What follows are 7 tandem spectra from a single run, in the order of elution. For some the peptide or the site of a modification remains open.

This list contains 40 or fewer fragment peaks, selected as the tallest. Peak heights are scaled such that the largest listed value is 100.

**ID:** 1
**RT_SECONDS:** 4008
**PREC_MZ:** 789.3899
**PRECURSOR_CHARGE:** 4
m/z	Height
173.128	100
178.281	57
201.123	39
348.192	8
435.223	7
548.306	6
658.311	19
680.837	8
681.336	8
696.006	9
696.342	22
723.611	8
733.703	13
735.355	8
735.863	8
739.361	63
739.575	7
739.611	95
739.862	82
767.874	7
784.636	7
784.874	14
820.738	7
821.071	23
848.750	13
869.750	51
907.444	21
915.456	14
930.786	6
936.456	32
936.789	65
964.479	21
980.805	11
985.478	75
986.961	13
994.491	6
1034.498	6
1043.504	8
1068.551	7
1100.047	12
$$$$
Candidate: SIFSIM[+15.9949]NFLLPERDILSM[+15.9949]HC[+71.0371]SANVGEK - 0.90
Source protein: Phosphoenolpyruvate carboxykinase (ATP) (pckA, P54418)
Fragment assignments: 173.128 a2; 201.123 b2; 348.192 b3; 435.223 b4; 548.306 b5; 658.311 y17^3; 696.006 y18^3; 696.342 y18^3 13C; 733.703 y19^3; 739.361 y25^4; 739.611 y25^4 13C; 739.862 y25^4 13C2; 820.738 y21^3; 869.750 y22^3; 907.444 y23^3; 936.456 y24^3; 936.789 y24^3 13C; 985.478 y25^3; 986.961 y17^2; 1034.498 y18-18^2; 1043.504 y18^2; 1100.047 y19^2

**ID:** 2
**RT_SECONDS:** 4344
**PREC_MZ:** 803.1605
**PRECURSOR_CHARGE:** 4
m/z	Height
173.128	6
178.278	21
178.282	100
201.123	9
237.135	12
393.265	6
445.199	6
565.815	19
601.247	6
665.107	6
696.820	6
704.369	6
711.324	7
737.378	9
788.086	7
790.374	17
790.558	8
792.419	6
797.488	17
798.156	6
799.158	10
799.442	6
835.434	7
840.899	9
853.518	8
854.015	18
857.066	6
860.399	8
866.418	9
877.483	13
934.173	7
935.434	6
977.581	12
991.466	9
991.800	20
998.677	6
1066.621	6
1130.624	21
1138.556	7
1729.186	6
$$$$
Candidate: HMNQILEIDEENLTATVQPGVITLDM(ox)IR - 0.60
Fragment assignments: 565.815 y10^2; 737.378 b6; 790.374 b13^2; 840.899 b14^2; 866.418 b7; 877.483 y7; 1066.621 y10-64; 1130.624 y10

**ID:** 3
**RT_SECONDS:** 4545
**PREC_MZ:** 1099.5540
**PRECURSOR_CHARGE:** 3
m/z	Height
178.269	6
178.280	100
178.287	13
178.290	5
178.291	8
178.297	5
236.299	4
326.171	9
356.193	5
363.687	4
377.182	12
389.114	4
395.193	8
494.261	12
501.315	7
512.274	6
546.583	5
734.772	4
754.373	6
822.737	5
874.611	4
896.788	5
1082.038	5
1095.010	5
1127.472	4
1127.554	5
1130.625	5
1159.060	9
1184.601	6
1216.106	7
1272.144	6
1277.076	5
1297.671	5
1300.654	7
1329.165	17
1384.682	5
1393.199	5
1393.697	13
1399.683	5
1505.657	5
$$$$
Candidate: (pyro)-QLTSVQGGLLIQDLDM(ox)HGFDDAEISIPTKR - 0.60
Fragment assignments: 326.171 b3; 356.193 QGGL internal; 395.193 b4-18; 494.261 b5-18; 501.315 y4; 512.274 b5; 754.373 b8; 1159.060 y20^2; 1272.144 y22^2; 1300.654 y23^2; 1329.165 y24^2; 1384.682 y25-17^2; 1393.199 y25^2; 1393.697 y25^2 13C

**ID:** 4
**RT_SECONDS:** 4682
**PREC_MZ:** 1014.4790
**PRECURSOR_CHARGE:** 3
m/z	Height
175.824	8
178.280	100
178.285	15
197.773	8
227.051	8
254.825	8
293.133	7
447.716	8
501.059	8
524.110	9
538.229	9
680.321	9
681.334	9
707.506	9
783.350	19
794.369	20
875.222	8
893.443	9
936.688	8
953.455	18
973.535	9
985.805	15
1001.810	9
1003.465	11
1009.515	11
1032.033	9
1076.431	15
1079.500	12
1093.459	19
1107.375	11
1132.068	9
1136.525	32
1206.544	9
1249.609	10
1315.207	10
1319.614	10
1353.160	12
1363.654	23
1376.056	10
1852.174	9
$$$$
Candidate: QHDFSSYDLILMDLNLGGEVNGM(ox)ELSK - 0.90
Explained intensity: 39% | Backbone bonds with an ion: 11 of 26 | Source protein: Transcriptional regulatory protein ComA (comA, P14204)
Fragment assignments: 538.229 b9-18^2; 680.321 y6; 783.350 b13^2; 794.369 y7; 893.443 y8; 953.455 b16^2; 1076.431 b9-17; 1079.500 y10; 1093.459 b9; 1136.525 y11; 1206.544 b10; 1249.609 y12; 1319.614 b11; 1363.654 y13

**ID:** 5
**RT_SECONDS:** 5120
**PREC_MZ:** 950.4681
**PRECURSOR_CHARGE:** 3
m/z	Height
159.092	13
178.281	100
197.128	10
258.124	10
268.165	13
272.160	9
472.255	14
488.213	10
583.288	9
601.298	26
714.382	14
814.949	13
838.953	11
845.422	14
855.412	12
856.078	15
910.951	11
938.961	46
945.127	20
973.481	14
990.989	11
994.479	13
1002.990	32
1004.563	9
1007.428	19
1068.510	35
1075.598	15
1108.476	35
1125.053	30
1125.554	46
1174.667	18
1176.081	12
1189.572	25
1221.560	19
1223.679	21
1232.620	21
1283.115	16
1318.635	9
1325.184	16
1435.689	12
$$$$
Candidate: LTAWELMQGGIDVTLITDSM(ox)AAHTMK - 0.50; alternatively LTAWELMQGGIDVTLITDSMAAHTM(ox)K - 0.35
Too few site-determining ions to place the modification firmly.
Source protein: Methylthioribose-1-phosphate isomerase (mtnA, O31662)
Fragment assignments, assuming the first: 159.092 imm W; 197.128 b2-18; 258.124 AW internal; 268.165 b3-18; 472.255 b4; 488.213 TAWE internal; 583.288 b5-18; 601.298 b5; 714.382 b6; 845.422 b7; 855.412 y23^3; 938.961 y18^2; 973.481 b8; 994.479 y19-17^2; 1002.990 y19^2; 1007.428 y9; 1068.510 y20^2; 1108.476 y10; 1125.053 y21^2; 1125.554 y21^2 13C; 1189.572 y22^2; 1221.560 y11; 1435.689 y13

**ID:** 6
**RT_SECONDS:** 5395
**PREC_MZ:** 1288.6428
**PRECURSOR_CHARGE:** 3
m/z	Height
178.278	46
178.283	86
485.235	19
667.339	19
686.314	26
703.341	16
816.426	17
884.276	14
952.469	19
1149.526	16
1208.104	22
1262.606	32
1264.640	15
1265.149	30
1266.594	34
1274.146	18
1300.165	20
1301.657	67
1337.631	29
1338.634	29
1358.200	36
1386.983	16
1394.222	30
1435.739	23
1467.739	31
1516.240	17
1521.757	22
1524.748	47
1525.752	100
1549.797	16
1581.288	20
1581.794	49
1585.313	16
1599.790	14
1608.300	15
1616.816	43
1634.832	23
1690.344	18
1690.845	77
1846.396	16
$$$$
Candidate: AIDNAFALDM(ox)ALGGSTNTVLHTLALANEAGVEYSLER - 0.90
Explained intensity: 63% | Backbone bonds with an ion: 12 of 36 | Source protein: Dihydroxy-acid dehydratase (ilvD, P51785)
Fragment assignments: 485.235 b5; 667.339 y5; 686.314 b7-17; 703.341 b7; 816.426 b8; 952.469 y8; 1149.526 b11; 1262.606 b12; 1264.640 y24-17^2; 1265.149 y24-17^2 13C; 1266.594 y11; 1301.657 y25^2; 1337.631 y12; 1338.634 y12 13C; 1358.200 y26^2; 1516.240 y29-17^2; 1521.757 y14; 1524.748 y29^2; 1525.752 b31-18^2; 1581.288 y30^2; 1581.794 y30^2 13C; 1608.300 y31-17^2; 1616.816 y31^2; 1634.832 y15; 1690.344 y32^2

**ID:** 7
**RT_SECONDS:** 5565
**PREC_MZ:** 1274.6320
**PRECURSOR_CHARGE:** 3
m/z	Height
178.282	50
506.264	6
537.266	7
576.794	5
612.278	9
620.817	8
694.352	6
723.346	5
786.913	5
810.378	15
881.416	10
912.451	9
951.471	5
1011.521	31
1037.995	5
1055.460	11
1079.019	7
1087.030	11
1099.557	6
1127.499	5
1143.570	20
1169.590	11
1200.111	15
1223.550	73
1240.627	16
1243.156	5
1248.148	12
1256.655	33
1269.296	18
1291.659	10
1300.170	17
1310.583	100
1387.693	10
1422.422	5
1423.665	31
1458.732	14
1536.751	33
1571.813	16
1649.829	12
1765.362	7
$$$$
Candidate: RVDNVEQAVSAAFALSNEGDVILLSPAC[+71.0371]ASWDQFK - 0.90
Source protein: UDP-N-acetylmuramoylalanine--D-glutamate ligase (murD, Q03522)
Fragment assignments: 506.264 b9^2; 537.266 y4; 612.278 y10^2; 620.817 b12^2; 694.352 b13^2; 723.346 y5; 810.378 y6; 881.416 y7; 912.451 b8; 951.471 b18^2; 1011.521 b9; 1055.460 y8; 1087.030 b21^2; 1143.570 b22^2; 1169.590 b11; 1200.111 b23^2; 1223.550 y10; 1240.627 b12; 1248.148 b24-17^2; 1256.655 b24^2; 1300.170 b25^2; 1310.583 y11; 1387.693 b13; 1423.665 y12; 1458.732 b14; 1536.751 y13; 1571.813 b15; 1649.829 y14

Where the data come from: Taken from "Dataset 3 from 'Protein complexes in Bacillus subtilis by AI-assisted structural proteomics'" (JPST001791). This sample is of Bacillus subtilis subsp. subtilis str. 168 origin. Sample details: strain: 168; material: cells, soluble proteome; treatment: in-cell crosslinking with DSSO; extract: crosslinked peptides enriched by cation exchange and size exclusion chromatography. The protease used was trypsin. Acquired on Orbitrap Fusion Lumos.